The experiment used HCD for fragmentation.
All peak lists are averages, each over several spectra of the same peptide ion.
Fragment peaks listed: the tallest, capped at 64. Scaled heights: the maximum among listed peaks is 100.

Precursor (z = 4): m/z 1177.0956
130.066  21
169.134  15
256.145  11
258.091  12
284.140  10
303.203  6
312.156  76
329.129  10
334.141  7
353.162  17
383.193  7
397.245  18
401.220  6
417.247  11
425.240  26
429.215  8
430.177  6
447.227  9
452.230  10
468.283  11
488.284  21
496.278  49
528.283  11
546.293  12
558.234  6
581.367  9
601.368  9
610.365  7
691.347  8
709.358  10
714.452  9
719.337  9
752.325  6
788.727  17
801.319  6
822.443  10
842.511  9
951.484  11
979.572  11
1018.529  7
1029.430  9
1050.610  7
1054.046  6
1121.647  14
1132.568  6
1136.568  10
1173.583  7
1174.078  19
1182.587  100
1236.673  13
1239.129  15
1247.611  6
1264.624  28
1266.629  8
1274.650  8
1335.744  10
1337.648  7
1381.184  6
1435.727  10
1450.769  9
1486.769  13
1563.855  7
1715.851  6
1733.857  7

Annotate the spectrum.
y3: 303.203
y4: 417.247
y5: 488.284
y6: 601.368
y7: 714.452
y8: 842.511
y9: 979.572
y10: 1050.610
y11: 1121.647
y12: 1236.673
y13: 1335.744
y14: 1450.769
y15: 1563.855
y19²⁺: 1018.529
y20²⁺: 1054.046
y22²⁺: 1182.587
y22³⁺: 788.727
y23²⁺: 1239.129
y24²⁺: 1274.650
y28²⁺: 1486.769
b3: 334.141
b4: 447.227
b5: 546.293
b6: 709.358
b7: 822.443
b8: 951.484
b10: 1136.568
b11: 1264.624
b15: 1733.857
y22-H2O²⁺: 1173.583
y22-NH3²⁺: 1174.078
b4-H2O: 429.215
b5-H2O: 528.283
b6-H2O: 691.347
b15-H2O: 1715.851
PW-CO internal: 256.145
PC[Carbamidomethyl] internal: 258.091
PW internal: 284.140
PVD internal: 312.156
PC[Carbamidomethyl]A internal: 329.129
PVDI internal: 425.240
PC[Carbamidomethyl]AT internal: 430.177
PVDIA internal: 496.278
PC[Carbamidomethyl]ATQ internal: 558.234

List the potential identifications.
1. EFGLVYLEGQQPWSVPVDIALPC[Carbamidomethyl]ATQNELDVDAAHQLIANGVK 99%

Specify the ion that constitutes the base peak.
The peak at m/z 1182.587 belongs to y22²⁺, i.e. the last 22 residues (PCATQNELDVDAAHQLIANGVK), charge 2+.

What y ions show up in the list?
y3, y4, y5, y6, y7, y8, y9, y10, y11, y12, y13, y14, y15, y19, y20, y22, y23, y24 and y28.

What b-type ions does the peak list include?
b3, b4, b5, b6, b7, b8, b10, b11 and b15.

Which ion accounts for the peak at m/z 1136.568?
The signal at m/z 1136.568 corresponds to b10, namely the first 10 residues (EFGLVYLEGQ), charge 1+.